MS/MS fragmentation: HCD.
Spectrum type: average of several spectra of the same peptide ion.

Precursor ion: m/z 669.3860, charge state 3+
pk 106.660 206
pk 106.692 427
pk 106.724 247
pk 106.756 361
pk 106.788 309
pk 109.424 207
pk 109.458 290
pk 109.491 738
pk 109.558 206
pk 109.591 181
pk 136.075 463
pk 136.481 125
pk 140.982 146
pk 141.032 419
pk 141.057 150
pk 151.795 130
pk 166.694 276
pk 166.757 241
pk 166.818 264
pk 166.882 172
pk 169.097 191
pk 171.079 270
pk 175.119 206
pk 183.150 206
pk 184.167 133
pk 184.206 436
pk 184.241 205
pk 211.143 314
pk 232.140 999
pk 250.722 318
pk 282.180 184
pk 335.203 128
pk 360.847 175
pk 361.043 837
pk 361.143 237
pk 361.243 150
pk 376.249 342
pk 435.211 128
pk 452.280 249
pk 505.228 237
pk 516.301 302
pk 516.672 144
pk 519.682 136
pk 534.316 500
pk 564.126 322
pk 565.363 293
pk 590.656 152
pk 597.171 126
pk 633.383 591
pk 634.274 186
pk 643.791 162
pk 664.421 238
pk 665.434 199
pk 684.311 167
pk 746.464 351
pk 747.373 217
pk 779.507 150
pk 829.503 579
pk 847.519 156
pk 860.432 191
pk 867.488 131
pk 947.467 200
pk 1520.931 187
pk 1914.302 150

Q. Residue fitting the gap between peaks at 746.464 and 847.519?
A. Subtraction gives 101.055, which matches the residue mass of threonine (T) (101.048).

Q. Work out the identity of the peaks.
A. 175.119 y1, 232.140 y2, 376.249 b1, 505.228 y5, 516.301 b3-H2O, 534.316 b3, 633.383 b4, 634.274 y6, 746.464 b5, 747.373 y7, 829.503 b6-H2O, 847.519 b6, 860.432 y8, 947.467 y9

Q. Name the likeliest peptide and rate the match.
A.
1) [iTRAQ8plex]-AGTVLTLVSLLESADGR: 99%